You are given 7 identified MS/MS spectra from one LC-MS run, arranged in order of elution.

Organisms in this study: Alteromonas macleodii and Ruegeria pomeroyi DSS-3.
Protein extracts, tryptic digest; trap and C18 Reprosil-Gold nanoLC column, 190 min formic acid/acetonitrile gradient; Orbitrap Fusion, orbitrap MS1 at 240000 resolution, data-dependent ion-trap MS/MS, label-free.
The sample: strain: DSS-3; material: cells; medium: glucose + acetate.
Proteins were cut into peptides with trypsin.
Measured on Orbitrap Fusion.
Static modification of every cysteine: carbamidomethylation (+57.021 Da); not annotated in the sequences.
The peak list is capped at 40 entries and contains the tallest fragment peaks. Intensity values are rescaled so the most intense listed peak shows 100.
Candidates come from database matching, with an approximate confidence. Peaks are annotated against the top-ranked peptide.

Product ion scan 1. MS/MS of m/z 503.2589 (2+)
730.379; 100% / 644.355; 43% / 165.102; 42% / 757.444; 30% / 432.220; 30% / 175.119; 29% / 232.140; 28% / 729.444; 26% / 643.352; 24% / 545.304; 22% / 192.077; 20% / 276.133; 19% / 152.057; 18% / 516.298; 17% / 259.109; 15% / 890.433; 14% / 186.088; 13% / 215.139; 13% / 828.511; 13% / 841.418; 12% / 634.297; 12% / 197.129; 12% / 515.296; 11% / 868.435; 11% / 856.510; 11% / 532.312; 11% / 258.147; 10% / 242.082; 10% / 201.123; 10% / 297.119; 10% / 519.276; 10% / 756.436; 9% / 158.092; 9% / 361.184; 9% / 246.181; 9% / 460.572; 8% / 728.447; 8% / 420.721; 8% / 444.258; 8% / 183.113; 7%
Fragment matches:
m/z 730.379: y7
m/z 432.220: y4
m/z 175.119: y1
m/z 232.140: y2
m/z 545.304: y5
m/z 276.133: b2
m/z 259.109: b2-NH3
m/z 841.418: y8-NH3
m/z 158.092: y1-NH3
m/z 361.184: y3
m/z 420.721: y8-H2O++
Suggested sequence: FQGQIAEGR 0.99
Mods: none; Monoisotopic mass: 1004.5039 Da; Mass error: -0.7 ppm; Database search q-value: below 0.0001; Observed mass: 1004.503 Da

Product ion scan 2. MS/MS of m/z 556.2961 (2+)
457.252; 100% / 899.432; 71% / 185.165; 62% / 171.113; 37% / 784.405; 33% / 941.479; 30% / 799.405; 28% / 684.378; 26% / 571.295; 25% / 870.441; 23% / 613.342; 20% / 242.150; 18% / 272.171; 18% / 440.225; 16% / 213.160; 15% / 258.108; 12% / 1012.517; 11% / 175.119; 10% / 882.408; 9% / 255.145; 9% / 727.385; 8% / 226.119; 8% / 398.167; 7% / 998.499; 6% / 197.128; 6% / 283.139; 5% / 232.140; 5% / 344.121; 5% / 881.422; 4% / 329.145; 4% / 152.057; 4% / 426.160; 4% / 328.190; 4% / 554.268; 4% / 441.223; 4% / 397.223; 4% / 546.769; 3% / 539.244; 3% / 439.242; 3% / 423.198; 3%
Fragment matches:
m/z 457.252: y4
m/z 171.113: b2
m/z 941.479: y9
m/z 799.405: y7
m/z 684.378: y6
m/z 571.295: y5
m/z 870.441: y8
m/z 242.150: b3
m/z 272.171: y2
m/z 440.225: y4-NH3
m/z 258.108: internal AAD
m/z 1012.517: y10
m/z 175.119: y1
m/z 255.145: y2-NH3
m/z 226.119: internal QP
m/z 283.139: internal GQP
m/z 329.145: internal AAAD
m/z 554.268: y5-NH3
m/z 439.242: y4-H2O
Suggested sequence: VAAADLNGQPR 0.99
Mods: none; Monoisotopic mass: 1110.5782 Da; Mass error: -0.5 ppm; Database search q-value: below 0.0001; Observed mass: 1110.578 Da

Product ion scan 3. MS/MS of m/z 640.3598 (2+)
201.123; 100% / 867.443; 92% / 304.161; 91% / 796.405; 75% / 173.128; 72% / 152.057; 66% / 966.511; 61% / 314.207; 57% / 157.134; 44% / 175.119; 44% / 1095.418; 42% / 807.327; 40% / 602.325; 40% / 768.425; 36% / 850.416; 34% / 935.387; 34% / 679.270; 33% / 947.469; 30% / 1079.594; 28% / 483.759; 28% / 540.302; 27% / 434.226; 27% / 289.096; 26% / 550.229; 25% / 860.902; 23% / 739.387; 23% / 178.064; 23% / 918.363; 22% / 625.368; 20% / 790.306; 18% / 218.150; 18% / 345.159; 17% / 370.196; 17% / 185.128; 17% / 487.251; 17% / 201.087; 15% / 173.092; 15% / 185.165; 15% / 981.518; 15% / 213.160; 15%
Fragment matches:
m/z 201.123: b2
m/z 867.443: y9
m/z 796.405: y8
m/z 173.128: a2
m/z 966.511: y10
m/z 314.207: b3
m/z 175.119: y1
m/z 602.325: y6
m/z 850.416: y9-NH3
m/z 1079.594: y11
m/z 483.759: y10++
m/z 540.302: y11++
m/z 434.226: y9++
m/z 739.387: y7
m/z 370.196: y7++
m/z 201.087: internal AE
m/z 173.092: internal AE-CO
m/z 185.165: internal VI-CO
m/z 213.160: internal VI
Suggested sequence: TVIVAGHGAEAVR 0.99
Mods: none; Monoisotopic mass: 1278.7044 Da; Mass error: +0.5 ppm; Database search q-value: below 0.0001; Observed mass: 1278.705 Da
Probable second peptide in the scan: ALCQQEMDER, 2+, precursor 640.27. Ions: b2 185.128, y2 304.161, b3 345.159, y4 550.229, y5 679.270, y6 807.327, y7 935.387, y8 1095.418

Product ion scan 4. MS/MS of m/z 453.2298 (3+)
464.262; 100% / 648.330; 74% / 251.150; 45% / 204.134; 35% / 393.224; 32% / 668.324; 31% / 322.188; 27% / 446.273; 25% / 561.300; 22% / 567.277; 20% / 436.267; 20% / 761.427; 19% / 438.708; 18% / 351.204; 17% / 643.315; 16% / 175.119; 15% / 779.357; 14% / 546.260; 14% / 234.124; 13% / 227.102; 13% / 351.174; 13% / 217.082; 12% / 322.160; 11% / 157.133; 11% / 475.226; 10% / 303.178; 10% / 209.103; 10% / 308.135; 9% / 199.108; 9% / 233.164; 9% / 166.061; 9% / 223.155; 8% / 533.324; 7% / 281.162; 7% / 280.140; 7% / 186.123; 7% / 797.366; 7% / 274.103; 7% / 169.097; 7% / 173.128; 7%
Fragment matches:
m/z 464.262: b5
m/z 251.150: b2
m/z 204.134: y2
m/z 393.224: b4
m/z 668.324: y6
m/z 322.188: b3
m/z 567.277: y5
m/z 436.267: a5
m/z 438.708: y8-H2O++
m/z 351.204: y3
m/z 779.357: y7-H2O
m/z 227.102: internal PE
m/z 217.082: internal TD
m/z 209.103: internal HA
m/z 199.108: internal PE-CO
m/z 223.155: a2
m/z 281.162: b6++
m/z 280.140: internal HAA
m/z 186.123: y2-H2O
m/z 797.366: y7
m/z 169.097: internal AP
Suggested sequence: LHAAAPETDTFGK 0.99
Mods: none; Monoisotopic mass: 1356.6674 Da; Mass error: +0.1 ppm; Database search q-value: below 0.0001; Observed mass: 1356.668 Da

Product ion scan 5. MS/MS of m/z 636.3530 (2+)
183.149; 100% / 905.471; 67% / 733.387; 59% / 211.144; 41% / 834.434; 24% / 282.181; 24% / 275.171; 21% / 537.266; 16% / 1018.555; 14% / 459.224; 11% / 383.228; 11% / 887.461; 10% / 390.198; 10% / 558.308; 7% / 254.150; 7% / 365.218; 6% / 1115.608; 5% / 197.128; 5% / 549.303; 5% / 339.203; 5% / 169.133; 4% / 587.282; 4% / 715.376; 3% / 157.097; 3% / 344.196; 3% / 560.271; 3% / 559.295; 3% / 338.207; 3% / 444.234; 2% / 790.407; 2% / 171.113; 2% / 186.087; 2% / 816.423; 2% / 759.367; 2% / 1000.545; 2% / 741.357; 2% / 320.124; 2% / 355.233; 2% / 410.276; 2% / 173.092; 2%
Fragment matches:
m/z 183.149: internal PI-CO
m/z 905.471: y9
m/z 733.387: y7
m/z 211.144: internal PI
m/z 834.434: y8
m/z 282.181: internal PIA
m/z 275.171: y3
m/z 537.266: y5
m/z 1018.555: y10
m/z 459.224: internal PVFD
m/z 383.228: internal PIAT
m/z 887.461: y9-H2O
m/z 390.198: y4
m/z 558.308: y11++
m/z 254.150: b3
m/z 1115.608: y11
m/z 197.128: internal VP
m/z 549.303: y11-H2O++
m/z 169.133: internal VP-CO
m/z 587.282: internal PVFDGA
m/z 715.376: y7-H2O
m/z 157.097: b2
m/z 344.196: internal PVF
m/z 444.234: y9-H2O++
m/z 816.423: y8-H2O
m/z 1000.545: y10-H2O
m/z 320.124: internal FDG
m/z 173.092: internal AT
Suggested sequence: GVPIATPVFDGAK 0.99
Mods: none; Monoisotopic mass: 1270.6921 Da; Mass error: -0.5 ppm; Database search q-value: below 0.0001; Observed mass: 1270.691 Da

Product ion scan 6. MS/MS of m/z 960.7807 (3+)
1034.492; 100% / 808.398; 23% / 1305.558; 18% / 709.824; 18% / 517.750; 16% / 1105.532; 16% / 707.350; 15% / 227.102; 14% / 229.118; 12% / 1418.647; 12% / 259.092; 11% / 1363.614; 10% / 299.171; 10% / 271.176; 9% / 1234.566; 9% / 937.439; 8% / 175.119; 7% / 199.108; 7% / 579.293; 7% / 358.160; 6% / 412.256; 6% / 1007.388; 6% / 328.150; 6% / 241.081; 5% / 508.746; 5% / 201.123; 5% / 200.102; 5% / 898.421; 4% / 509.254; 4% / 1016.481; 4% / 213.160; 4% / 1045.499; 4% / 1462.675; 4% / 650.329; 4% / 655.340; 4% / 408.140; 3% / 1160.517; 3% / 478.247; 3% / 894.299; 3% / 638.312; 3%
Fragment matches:
m/z 808.398: y8
m/z 707.350: y7
m/z 299.171: b4
m/z 271.176: a4
m/z 937.439: y9
m/z 175.119: y1
m/z 579.293: y5
m/z 358.160: internal DEI
m/z 412.256: b5
m/z 200.102: b3
m/z 898.421: b9
m/z 1045.499: b10
m/z 650.329: y6
m/z 655.340: b7
m/z 1160.517: b11
m/z 478.247: y4
m/z 638.312: b7-NH3
Suggested sequence: AAGVLNEDQFDEIVEEAP(ox)ETGATTMAR 0.99
Mods: oxidation on P18; Monoisotopic mass: 2879.3131 Da; Mass error: +2.5 ppm; Observed mass: 2879.320 Da

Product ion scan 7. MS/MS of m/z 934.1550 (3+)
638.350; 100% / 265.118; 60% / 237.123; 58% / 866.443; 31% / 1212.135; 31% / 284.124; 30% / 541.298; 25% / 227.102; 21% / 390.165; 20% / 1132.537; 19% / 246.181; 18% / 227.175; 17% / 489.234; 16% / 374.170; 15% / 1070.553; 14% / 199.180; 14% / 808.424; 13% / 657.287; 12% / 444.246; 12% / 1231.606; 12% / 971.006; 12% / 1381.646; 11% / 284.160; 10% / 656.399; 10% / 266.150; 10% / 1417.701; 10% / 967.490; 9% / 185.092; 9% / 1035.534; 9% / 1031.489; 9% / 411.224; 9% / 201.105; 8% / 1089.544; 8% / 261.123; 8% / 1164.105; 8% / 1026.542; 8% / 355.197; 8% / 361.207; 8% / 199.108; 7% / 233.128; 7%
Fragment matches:
m/z 265.118: b2
m/z 237.123: a2
m/z 1212.135: y24++
m/z 284.124: internal GPE
m/z 246.181: y2
m/z 1070.553: y21++
m/z 808.424: y24+++
m/z 284.160: internal PSV
m/z 656.399: y6
m/z 266.150: internal PSV-H2O
m/z 411.224: internal PVVD
m/z 355.197: internal PSVA
m/z 361.207: y3
Suggested sequence: TYIPSVAQGAEEALARGPEGFPVVDVK 0.90
Mods: none; Monoisotopic mass: 2799.4443 Da; Mass error: -0.4 ppm; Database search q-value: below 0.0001; Observed mass: 2799.443 Da
Probable second peptide in the scan: ILLSEPYEVPEFPADMTPMPPPEAK, 3+, precursor 933.46. Ions: b2 227.175, y4 444.246, y5 541.298, y6 638.350, y8 866.443, y9 967.490, y13 1381.646